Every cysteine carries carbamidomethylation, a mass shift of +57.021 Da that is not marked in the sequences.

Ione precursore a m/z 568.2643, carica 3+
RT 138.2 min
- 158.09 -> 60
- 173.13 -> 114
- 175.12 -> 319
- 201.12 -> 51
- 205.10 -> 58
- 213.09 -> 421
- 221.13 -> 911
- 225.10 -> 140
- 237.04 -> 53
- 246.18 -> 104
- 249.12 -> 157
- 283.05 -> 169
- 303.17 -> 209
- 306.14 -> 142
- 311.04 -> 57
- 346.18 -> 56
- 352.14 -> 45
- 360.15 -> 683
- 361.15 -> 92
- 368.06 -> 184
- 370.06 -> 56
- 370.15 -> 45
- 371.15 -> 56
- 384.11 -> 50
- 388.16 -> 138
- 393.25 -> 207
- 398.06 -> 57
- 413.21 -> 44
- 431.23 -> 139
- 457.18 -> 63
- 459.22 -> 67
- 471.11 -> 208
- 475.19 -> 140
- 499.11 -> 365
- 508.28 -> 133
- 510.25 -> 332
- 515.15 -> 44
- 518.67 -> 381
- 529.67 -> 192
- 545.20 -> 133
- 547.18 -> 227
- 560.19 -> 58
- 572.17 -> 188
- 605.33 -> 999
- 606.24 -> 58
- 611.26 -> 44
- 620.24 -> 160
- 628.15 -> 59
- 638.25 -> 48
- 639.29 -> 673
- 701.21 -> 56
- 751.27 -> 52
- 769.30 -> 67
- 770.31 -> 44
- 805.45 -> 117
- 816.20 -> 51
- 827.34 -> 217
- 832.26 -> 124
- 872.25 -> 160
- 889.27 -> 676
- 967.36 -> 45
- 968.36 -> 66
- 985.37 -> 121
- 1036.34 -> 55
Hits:
1. YSHSYMESLPDFVK [99%]
Modifications: none
Theoretical neutral mass: 1701.7709 Da
Precursor mass error: +0.1 ppm
Share of listed intensity explained: 30%
Cleavages seen: 10 of 13
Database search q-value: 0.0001
Source protein: Acetolactate synthase (ilvI, Q9HVA0)
Position in protein: 495-508
Organism: Pseudomonas aeruginosa
Matched peaks:
y2	246.18
y3	393.25
y4	508.28
y5	605.33
y5++	303.17
y7	805.45
b3	388.16
b4	475.19
b5	638.25
b6	769.30
b8	985.37
b3-H2O	370.15
b4-H2O	457.18
b5-H2O	620.24
b8-H2O	967.36
int. PDF	360.15
int. PDFV	459.22

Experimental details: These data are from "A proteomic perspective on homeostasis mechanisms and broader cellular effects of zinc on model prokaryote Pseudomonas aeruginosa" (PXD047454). Sampled organism(s): Pseudomonas aeruginosa PAO1. The sample: material: cells; medium: M9 minimal medium; time: 16 h (mid-log phase). The sample was digested using trypsin. What were the spectra measured on? Q Exactive.